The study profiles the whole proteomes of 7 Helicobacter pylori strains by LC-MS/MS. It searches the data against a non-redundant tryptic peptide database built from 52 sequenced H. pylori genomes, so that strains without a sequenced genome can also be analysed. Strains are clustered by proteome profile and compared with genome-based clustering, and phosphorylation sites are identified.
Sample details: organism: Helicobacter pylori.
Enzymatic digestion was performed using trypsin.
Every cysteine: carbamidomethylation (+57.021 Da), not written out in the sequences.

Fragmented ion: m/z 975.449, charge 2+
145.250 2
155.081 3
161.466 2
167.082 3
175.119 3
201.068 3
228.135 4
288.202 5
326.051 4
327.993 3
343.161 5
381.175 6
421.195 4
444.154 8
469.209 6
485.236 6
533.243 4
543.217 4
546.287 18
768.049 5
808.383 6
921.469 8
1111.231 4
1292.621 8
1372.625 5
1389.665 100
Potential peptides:
1. AGVDSMPGGGAEIFDEEIR | 0.99
Molecular formula: C82H128N22O31S
Calculated mass: 1948.8837 Da
Explained intensity: 72%
Observed mass: 1948.883 Da
Order not fixed by the main ion series: A1-V3, S5-M6, G8-E12, F14-D15
Marked peaks:
155.08  internal-PG
175.12  y1
228.14  b3
288.20  y2
343.16  b4
469.21  internal-PGGGAE
546.29  y4
808.38  y6
921.47  y7
1292.62  y12
1389.67  y13